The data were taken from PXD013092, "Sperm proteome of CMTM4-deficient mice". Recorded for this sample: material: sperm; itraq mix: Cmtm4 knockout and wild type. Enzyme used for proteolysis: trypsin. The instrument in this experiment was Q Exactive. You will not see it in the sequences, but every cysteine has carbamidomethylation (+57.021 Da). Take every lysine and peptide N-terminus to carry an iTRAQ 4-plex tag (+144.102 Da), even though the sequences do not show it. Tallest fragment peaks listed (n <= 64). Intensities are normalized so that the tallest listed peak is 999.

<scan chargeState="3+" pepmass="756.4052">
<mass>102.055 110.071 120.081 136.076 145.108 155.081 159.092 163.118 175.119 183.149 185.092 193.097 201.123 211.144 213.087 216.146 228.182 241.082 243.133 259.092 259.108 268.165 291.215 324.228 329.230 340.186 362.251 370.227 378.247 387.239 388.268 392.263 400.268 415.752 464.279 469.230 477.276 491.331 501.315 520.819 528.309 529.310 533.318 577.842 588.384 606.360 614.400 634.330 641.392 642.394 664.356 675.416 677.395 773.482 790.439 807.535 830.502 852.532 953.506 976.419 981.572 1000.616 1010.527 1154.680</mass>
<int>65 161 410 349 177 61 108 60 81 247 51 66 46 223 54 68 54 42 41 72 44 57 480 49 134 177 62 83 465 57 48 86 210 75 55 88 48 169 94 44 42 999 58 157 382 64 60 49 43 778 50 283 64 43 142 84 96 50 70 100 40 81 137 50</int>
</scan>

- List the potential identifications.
  AIAEIPLEEFGYDSPISK - 99%

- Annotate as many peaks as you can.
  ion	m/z
y1	291.22
y2	378.25
y3	491.33
y4	588.38
y5	675.42
y6	790.44
y7	953.51
y8	1010.53
b1	216.15
b2	329.23
b3	400.27
b4	529.31
b5	642.39
b7	852.53
b8	981.57
a4	501.32
a5	614.40
int(IP-28)	183.15
int(SP)	185.09
int(IS)	201.12
int(IP)	211.14
int(EE-18)	241.08
int(EI)	243.13
int(EE)	259.09
int(IPL)	324.23
int(EIP)	340.19
int(PLEE)	469.23
imm. E	102.06
imm. F	120.08
imm. Y	136.08
intact tag	145.11

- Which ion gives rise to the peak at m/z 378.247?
  The ion y2 accounts for m/z 378.247: the last 2 residues (SK), charge 1+.

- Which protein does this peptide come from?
  Protein FAM221B (Fam221b, Q8C627), residues 108 to 125.